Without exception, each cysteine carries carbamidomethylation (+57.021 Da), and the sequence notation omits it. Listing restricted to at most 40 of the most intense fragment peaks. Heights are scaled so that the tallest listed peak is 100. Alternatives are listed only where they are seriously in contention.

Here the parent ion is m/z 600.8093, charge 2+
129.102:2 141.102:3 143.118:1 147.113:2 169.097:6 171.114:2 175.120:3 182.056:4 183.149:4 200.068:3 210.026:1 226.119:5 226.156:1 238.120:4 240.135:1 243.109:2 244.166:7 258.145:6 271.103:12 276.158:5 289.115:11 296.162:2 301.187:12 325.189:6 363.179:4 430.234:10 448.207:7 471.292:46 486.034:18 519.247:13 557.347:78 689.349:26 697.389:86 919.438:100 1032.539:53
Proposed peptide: APLTEGLAGDEK
Match probability: 99%
Share of listed intensity explained: 41%; Backbone bonds with an ion: 7 of 11; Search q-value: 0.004; Source protein: Collagen alpha-1(XIV) chain (COL14A1, Q05707); Species: Homo sapiens; Peptide ends: one end was not made by the enzyme; Residues whose order the peaks leave open: A1-P2, T4-E5, G6-L7, G9-D10
Peak annotations: 129.102 is y1-H2O+, 141.102 is a2+, 143.118 is internal GL-CO, 147.113 is y1+, 169.097 is b2+, 171.114 is internal GL, 258.145 is y2-H2O+, 276.158 is y2+, 448.207 is y4+, 519.247 is y5+, 689.349 is y7+, 919.438 is y9+, 1032.539 is y10+

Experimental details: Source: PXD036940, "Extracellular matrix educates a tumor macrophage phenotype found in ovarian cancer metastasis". Organism of origin: Homo sapiens. The sample: clinical group: ovarian cancer metastasis; extract: ECM enrichment, urea solubilization, trypsin digest. Digestion enzyme: trypsin. The instrument used was Q Exactive.